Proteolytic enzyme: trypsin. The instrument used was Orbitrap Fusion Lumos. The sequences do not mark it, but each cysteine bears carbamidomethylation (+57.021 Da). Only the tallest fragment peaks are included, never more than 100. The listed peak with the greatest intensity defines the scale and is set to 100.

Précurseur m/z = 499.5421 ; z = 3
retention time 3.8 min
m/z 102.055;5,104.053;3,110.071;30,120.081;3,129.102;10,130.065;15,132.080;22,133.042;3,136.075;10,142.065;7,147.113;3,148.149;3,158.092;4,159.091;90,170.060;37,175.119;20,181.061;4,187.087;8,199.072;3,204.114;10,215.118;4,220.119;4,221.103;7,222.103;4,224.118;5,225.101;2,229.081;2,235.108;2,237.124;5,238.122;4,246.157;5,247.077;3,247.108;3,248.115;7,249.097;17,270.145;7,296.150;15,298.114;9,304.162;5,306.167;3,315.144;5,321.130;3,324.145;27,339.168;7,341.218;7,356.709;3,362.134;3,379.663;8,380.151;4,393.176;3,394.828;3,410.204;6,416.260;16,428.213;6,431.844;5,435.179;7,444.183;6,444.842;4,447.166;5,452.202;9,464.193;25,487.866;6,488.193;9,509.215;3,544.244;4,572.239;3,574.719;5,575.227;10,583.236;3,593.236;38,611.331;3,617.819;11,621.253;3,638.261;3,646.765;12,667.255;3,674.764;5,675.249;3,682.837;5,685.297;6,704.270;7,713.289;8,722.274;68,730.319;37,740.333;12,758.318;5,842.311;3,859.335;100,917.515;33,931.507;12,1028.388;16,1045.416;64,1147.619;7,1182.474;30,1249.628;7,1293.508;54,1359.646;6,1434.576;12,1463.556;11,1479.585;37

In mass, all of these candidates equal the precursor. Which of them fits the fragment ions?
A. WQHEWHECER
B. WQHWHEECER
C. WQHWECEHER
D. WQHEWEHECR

WQHWHEECER, choice B.

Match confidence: very strong, 99%
Matched peaks: 102.06 is immonium E | 110.07 is immonium H | 133.04 is immonium C(cam) | 158.09 is y1-NH3 | 159.09 is immonium W | 175.12 is y1 | 296.15 is int. HW-CO | 298.11 is b2-NH3 | 304.16 is y2 | 315.14 is b2 | 324.15 is int. HW | 379.66 is b5-NH3^2+ | 394.83 is y8^3+ | 435.18 is b3-NH3 | 444.18 is b6-NH3^2+ | 447.17 is y3-NH3 | 452.20 is b3 | 464.19 is y3 | 575.23 is y4-H2O | 593.24 is y4 | 621.25 is b4-NH3 | 646.77 is y9-H2O^2+ | 704.27 is y5-H2O | 722.27 is y5 | 758.32 is b5-NH3 | 842.31 is y6-NH3 | 859.34 is y6 | 1028.39 is y7-NH3 | 1045.42 is y7 | 1182.47 is y8 | 1293.51 is y9-NH3